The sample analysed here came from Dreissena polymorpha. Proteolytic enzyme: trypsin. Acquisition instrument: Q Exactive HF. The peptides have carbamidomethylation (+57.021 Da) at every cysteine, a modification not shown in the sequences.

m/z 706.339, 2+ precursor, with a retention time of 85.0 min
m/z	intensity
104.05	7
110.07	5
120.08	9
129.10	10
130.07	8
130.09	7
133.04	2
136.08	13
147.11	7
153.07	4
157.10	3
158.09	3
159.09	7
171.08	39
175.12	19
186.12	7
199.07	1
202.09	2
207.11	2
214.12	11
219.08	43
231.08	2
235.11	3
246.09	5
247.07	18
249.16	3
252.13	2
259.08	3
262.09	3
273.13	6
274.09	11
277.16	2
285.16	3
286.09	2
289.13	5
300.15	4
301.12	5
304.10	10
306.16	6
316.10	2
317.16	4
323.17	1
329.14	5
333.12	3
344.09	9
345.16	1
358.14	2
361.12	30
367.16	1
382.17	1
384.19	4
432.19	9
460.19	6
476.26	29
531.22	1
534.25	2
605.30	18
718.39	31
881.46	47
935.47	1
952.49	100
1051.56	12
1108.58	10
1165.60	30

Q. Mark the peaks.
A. 175.12 -> y1 | 306.16 -> y2 | 476.26 -> y4 | 605.30 -> y5 | 718.39 -> y6 | 881.46 -> y7 | 952.49 -> y8 | 1051.56 -> y9 | 1108.58 -> y10 | 1165.60 -> y11 | 247.07 -> b2 | 304.10 -> b3 | 361.12 -> b4 | 460.19 -> b5 | 531.22 -> b6 | 158.09 -> y1-NH3 | 289.13 -> y2-NH3 | 286.09 -> b3-H2O | 219.08 -> a2 | 333.12 -> a4 | 129.10 -> internal-GV-CO | 157.10 -> internal-GV | 207.11 -> internal-AY-CO | 214.12 -> internal-GGV | 235.11 -> internal-AY | 246.09 -> internal-MGG | 249.16 -> internal-YL-CO | 277.16 -> internal-YL | 285.16 -> internal-GGVA | 300.15 -> internal-LEG | 345.16 -> internal-MGGV | 104.05 -> immonium M | 136.08 -> immonium Y

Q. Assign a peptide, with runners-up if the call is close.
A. DMGGVAYLEGLMR (99%)

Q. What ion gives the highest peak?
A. m/z 952.49 is due to y8, that is, the last 8 residues (AYLEGLMR), charge 1+.